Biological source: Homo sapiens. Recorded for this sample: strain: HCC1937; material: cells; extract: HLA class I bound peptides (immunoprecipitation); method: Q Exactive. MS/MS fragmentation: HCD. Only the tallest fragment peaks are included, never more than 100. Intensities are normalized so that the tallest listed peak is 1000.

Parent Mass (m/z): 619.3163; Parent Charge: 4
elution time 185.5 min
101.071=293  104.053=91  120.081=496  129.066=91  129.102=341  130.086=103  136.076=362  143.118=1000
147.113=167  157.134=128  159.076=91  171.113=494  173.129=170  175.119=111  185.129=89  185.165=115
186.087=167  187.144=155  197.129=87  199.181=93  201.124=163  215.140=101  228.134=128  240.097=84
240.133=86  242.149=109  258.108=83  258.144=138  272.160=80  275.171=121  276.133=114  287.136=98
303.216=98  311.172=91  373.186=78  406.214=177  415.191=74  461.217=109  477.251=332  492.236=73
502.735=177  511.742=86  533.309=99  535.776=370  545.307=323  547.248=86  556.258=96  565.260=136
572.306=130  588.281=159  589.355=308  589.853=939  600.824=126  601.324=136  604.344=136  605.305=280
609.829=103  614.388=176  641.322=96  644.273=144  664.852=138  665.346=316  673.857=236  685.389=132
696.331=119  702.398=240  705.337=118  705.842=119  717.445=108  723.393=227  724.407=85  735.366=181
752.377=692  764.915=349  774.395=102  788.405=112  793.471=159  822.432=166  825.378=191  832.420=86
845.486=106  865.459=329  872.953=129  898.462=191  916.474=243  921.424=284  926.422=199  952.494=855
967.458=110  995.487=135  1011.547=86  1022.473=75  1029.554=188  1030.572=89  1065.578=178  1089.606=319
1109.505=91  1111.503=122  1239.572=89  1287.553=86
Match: AVTGYKDPYTGQQISLFQAMQK (very high)
PTMs: none; Cleavages seen: 14 of 21; Protein: Plectin (PLEC, Q15149); Species: Homo sapiens; Neutral mass: 2473.236 Da; Order not fixed by the main ion series: A1-V2, G4-D7, T10-Q13
What each peak is: {"y1": 147.113, "y2": 275.171, "y3": 406.214, "y4": 477.251, "y5": 605.305, "y6": 752.377, "y7": 865.459, "y8": 952.494, "y9": 1065.578, "b2": 171.113, "b3": 272.160, "b7": 735.366, "b8": 832.420, "b9": 995.487, "b13^2": 705.337, "y1-18": 129.102, "y1-17": 130.086, "y2-17": 258.144, "y5-17": 588.281, "b4-18": 311.172, "b13-18^2": 696.331, "a2": 143.118, "int(TGQ)": 287.136, "int(TGQQ)": 415.191, "int(PYTGQ)": 547.248, "immonium Q": 101.071, "immonium M": 104.053, "immonium F": 120.081, "immonium Y": 136.076, "b13^2 13C": 705.842}
Another precursor seems to contribute: KSVAEGLSGSLVQEPFQLATEKR [z=4] - y1 175.119, y2 303.216, b6 572.306, y5 604.344, b7 685.389, y7 845.486, b10 916.474, b11 1029.554, y9 1089.606